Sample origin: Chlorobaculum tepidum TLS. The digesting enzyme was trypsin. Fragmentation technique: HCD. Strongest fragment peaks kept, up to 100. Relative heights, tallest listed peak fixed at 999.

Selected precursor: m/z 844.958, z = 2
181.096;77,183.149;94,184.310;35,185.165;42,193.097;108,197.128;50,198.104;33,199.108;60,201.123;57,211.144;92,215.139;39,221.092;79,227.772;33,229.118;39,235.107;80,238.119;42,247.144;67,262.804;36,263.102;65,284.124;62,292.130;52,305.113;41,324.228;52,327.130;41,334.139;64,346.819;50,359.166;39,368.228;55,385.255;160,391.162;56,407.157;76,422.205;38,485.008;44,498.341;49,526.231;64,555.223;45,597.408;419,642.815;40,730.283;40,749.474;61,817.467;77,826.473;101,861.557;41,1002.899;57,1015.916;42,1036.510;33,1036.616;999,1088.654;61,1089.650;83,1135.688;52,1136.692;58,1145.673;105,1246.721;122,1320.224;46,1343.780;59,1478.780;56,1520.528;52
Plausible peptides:
  GYADFVPLGGN(deam)VIPLR | very likely
Modified residues: deamidation on N11; Calculated mass: 1687.8934 Da; Bond coverage: 9 of 15; Residues whose order the peaks leave open: G1-Y2, P7-L8, G9-N11, P14-R16
Annotated peaks: 385.26 (y3 +PLR); 498.34 (y4 +I); 597.41 (y5 +V); 826.47 (y8 +GGN(deam)); 1036.62 (y10 +PL); 1135.69 (y11 +V); 221.09 (b2 +GY); 292.13 (b3 +A); 407.16 (b4 +D); 368.23 (y3-NH3); 193.10 (a2); 183.15 (internal PL-CO); 197.13 (internal VP); 211.14 (internal PL); 235.11 (internal YA); 247.14 (internal FV); 263.10 (internal DF); 324.23 (internal IPL); 334.14 (internal ADF); 1136.69 (y11+i)